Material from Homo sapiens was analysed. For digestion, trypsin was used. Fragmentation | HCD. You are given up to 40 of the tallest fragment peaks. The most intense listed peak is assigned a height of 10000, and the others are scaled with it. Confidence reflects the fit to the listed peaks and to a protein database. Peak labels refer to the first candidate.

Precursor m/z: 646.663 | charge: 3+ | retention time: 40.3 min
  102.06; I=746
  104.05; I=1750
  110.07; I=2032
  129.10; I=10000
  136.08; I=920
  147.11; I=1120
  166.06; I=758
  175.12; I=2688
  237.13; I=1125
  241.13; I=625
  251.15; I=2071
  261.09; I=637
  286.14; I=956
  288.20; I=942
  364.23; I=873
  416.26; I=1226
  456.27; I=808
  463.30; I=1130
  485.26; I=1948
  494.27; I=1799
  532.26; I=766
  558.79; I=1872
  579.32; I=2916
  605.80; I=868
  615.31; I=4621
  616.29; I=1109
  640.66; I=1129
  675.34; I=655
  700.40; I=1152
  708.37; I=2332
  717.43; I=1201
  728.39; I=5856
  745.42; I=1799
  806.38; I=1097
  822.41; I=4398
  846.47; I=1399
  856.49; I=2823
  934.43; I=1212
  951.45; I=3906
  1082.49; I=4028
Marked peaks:
175.12: y1
288.20: y2
416.26: y3
579.32: y4
708.37: y5
822.41: y6
951.45: y7
1082.49: y8
605.80: y9^2+
615.31: b5
728.39: b6
856.49: b7
494.27: b8^2+
558.79: b9^2+
934.43: y7-NH3
241.13: b2-NH3
485.26: b8-H2O^2+
700.40: a6
640.66: prec-H2O^3+
261.09: internal ME
102.06: immonium E
104.05: immonium M
136.08: immonium Y
Assignment: TRVEELKMENEYQLR (99%)
Chemical formula: C82H136N24O28S | Calculated mass: 1936.9677 Da | Explained intensity: 64% | Source protein: Cilia- and flagella-associated protein 57 (CFAP57, Q96MR6) | Residues: 706-720 | Order not fixed by the main ion series: T1-E5